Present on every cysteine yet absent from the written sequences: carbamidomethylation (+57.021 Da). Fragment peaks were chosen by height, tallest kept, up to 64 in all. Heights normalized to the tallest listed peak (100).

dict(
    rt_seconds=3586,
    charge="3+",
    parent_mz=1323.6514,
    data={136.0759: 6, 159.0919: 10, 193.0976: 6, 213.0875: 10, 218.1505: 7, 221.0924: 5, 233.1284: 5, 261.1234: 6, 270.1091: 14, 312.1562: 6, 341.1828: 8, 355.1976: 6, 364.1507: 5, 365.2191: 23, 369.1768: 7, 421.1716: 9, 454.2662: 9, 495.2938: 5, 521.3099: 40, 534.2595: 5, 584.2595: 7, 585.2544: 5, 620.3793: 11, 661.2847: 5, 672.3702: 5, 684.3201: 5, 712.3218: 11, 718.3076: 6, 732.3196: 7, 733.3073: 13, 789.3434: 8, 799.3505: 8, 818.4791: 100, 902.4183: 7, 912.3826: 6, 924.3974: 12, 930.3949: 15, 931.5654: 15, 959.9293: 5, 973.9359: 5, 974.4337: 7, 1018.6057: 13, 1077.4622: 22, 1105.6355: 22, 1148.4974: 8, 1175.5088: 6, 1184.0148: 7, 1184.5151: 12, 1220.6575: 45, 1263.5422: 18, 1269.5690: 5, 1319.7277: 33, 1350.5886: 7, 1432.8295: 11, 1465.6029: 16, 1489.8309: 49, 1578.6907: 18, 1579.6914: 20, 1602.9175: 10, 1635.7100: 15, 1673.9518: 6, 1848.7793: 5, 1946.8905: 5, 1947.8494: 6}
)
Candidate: PYWHQSMFWSDLGPDVGYEAIGLVDSSLPTVGVFAK 99%
Mods: none
Elemental formula: C186H266N42O53S
Theoretical neutral mass: 3967.9131 Da
Error: +4.8 ppm
Matched intensity: 88%
Protein match: Apoptosis-inducing factor 1, mitochondrial (AIFM1, O95831)
Residues: 475-510
Taxon: Homo sapiens
Order not fixed by the main ion series: P1-Y2, W3-H4, P14-D15, G17-E19, G22-L23, P29-T30, G32-V33, A35-K36
Fragment annotation: 136.0759 [imm. Y] | 159.0919 [imm. W] | 193.0976 [int GY-CO] | 213.0875 [int PD] | 218.1505 [y2] | 221.0924 [int GY] | 233.1284 [a2] | 261.1234 [b2] | 270.1091 [int GPD] | 312.1562 [int PDV] | 355.1976 [int PTVG] | 364.1507 [int YEA] | 365.2191 [y3] | 369.1768 [int GPDV] | 421.1716 [int GYEA] | 454.2662 [int PTVGV] | 521.3099 [y5] | 584.2595 [b4] | 620.3793 [y6] | 661.2847 [int PDVGYE] | 712.3218 [b5] | 733.3073 [b11^2] | 799.3505 [b6] | 818.4791 [y8] | 912.3826 [b7-H2O] | 924.3974 [b15^2] | 930.3949 [b7] | 931.5654 [y9] | 973.9359 [b16^2] | 974.4337 [b16^2 isotope] | 1018.6057 [y10] | 1077.4622 [b8] | 1105.6355 [y11] | 1148.4974 [b19^2] | 1175.5088 [b20-NH3^2] | 1184.0148 [b20^2] | 1184.5151 [b20^2 isotope] | 1220.6575 [y12] | 1263.5422 [b9] | 1319.7277 [y13] | 1350.5886 [b10] | 1465.6029 [b11] | 1489.8309 [y15] | 1578.6907 [b12] | 1579.6914 [b12 isotope] | 1602.9175 [y16] | 1635.7100 [b13] | 1673.9518 [y17]

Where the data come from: Material from Homo sapiens was analysed. Proteins were digested with trypsin. MS/MS fragmentation: HCD.